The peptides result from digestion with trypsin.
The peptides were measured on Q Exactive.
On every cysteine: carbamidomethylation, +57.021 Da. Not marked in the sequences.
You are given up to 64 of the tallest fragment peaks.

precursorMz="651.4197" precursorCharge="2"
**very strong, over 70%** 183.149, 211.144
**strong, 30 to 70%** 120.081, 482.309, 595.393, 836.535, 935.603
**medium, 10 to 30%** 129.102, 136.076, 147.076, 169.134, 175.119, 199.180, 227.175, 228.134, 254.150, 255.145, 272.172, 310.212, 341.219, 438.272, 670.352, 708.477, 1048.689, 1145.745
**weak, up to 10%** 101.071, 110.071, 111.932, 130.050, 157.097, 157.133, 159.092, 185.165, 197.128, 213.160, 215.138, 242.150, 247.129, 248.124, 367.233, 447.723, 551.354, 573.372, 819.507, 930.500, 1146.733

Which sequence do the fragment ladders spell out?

Precursor neutral mass is 1300.825 Da (m/z 651.4197, charge state 2+).

Stepping through the y ions from the C-terminus, beginning from water plus a proton (19.018):
y1 175.119: +156.101 = R
y2 272.172: +97.053 = P
y4 482.309: +210.137 = perhaps L/I + P (order unknown)
y5 595.393: +113.084 = L/I
y6 708.477: +113.084 = L/I
y7 836.535: +128.058 = Q
y8 935.603: +99.068 = V
y9 1048.689: +113.086 = L/I
y10 1145.745: +97.056 = P
Whole peptide (MH+) minus the last y ion: 156.09 = perhaps R, or G + V (order unknown)

The b series goes from the N-terminus, and its starting value is a proton (1.007):
b 157.097: +156.090 = perhaps R, or G + V (order unknown)
b 254.150: +97.053 = P
b 367.233: +113.083 = L/I

Together the steps give [156.090]PLVQLL[210.137]PR, with each open stretch written as its mass. Mass does not tell L from I, so L stands for either.

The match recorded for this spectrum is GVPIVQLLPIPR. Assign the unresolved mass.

Gap 156.090 -> GV (156.090)
Gap 210.137 -> PI (210.137)
The peptide's calculated mass is 1300.823 Da.

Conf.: 0.99
Annotation: 175.119: y1 | 272.172: y2 | 482.309: y4 | 595.393: y5 | 708.477: y6 | 836.535: y7 | 935.603: y8 | 1048.689: y9 | 1145.745: y10 | 573.372: y10^2+ | 157.097: b2 | 254.150: b3 | 367.233: b4 | 255.145: y2-17 | 819.507: y7-17 | 129.102: a2 | 169.134: internal VP-28 | 183.149: internal PI-28 | 185.165: internal IV-28 | 197.128: internal VP | 199.180: internal LL-28 | 211.144: internal PI | 213.160: internal IV | 227.175: internal LL | 228.134: internal VQ | 242.150: internal QL | 310.212: internal VPI | 341.219: internal IVQ | 438.272: internal PIVQ | 551.354: internal PIVQL | 101.071: immonium Q